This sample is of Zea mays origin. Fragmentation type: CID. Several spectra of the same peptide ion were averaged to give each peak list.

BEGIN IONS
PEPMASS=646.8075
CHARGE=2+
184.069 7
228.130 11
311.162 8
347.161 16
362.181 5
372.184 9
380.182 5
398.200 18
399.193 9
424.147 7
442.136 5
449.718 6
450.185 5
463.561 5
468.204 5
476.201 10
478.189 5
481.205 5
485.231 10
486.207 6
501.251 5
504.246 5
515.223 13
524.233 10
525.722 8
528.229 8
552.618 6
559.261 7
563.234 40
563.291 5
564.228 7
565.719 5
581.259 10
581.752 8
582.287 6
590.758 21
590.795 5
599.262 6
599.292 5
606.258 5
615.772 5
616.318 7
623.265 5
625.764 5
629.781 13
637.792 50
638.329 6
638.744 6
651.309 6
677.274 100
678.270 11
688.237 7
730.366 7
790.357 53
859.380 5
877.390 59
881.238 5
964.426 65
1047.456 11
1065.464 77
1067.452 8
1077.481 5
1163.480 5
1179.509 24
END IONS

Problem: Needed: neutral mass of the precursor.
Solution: Neutral mass = 2 × (m/z − 1.00728) = 1291.600 Da.

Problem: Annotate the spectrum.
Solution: b2 at 228.130, b3-H2O at 311.162, y3 at 347.161, b4-H2O at 398.200, y4 at 476.201, b5-H2O at 485.231, b5-NH3 at 486.207, y10-H2O²⁺ at 524.233, y5 at 563.234, y5 iso1 at 564.228, y11-H2O²⁺ at 581.259, y11-NH3²⁺ at 581.752, b6-NH3 at 599.292, b6 at 616.318, parent-H2O²⁺ at 637.792, y6 at 677.274, y6 iso1 at 678.270, b7 at 730.366, y7 at 790.357, y8-H2O at 859.380, y8 at 877.390, y9 at 964.426, y10-H2O at 1047.456, y10 at 1065.464, y11 at 1179.509

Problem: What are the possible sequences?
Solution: INTSSLNSEN(deam)GR (confidence 99%)

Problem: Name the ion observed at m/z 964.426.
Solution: The ion at m/z 964.426 is y9, corresponding to the last 9 residues (SSLNSENGR), charge 1+.

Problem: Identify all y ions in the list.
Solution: y3, y4, y5, y6, y7, y8, y9, y10 and y11.

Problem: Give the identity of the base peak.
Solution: m/z 677.274, ion y6, the last 6 residues (NSENGR), charge 1+.